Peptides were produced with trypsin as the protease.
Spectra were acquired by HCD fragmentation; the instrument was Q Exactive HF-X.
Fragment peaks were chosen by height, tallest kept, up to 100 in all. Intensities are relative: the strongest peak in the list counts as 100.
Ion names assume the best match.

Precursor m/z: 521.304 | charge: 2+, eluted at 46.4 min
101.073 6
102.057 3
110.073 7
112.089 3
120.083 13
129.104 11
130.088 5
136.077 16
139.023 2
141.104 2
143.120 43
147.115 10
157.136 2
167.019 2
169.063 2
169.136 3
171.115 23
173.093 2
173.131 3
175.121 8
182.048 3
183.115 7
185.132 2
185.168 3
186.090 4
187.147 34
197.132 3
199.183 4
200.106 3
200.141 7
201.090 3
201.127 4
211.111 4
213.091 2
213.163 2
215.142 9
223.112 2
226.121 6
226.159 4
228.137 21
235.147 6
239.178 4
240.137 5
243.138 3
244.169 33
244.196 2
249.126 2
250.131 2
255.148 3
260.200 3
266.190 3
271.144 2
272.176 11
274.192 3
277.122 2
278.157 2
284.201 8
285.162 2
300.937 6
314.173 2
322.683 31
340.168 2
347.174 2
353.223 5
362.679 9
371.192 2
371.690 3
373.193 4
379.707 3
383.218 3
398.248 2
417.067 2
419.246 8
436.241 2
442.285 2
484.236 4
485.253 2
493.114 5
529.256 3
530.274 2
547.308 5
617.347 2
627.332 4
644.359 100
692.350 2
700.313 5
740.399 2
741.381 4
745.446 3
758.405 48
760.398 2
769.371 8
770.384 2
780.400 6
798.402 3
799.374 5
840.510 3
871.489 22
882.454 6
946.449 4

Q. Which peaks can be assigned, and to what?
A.
y1 +R	175.121
y2 +P	272.176
y3 +F	419.246
y4 +Q	547.308
y5 +P	644.359
y5^2	322.683
y6 +N	758.405
y6^2	379.707
y7 +I	871.489
b2 +GI	171.115
b3 +I	284.201
b4 +N	398.248
y2-NH3	255.148
y4-NH3	530.274
y5-NH3	627.332
y5-NH3^2	314.173
y6-NH3	741.381
y6-NH3^2	371.192
b3-H2O	266.190
a2	143.120
int(IN-CO)	200.141
int(PQ)	226.121
int(IN)	228.137
int(NPQ)	340.168
int(PQF)	373.193
immonium Q	101.073
immonium R-NH3	112.089
immonium F	120.083

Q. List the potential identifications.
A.
1) GIINPQFPR, near certain

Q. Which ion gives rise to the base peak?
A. Peak m/z 644.359 -> y5: the last 5 residues (PQFPR), charge 1+.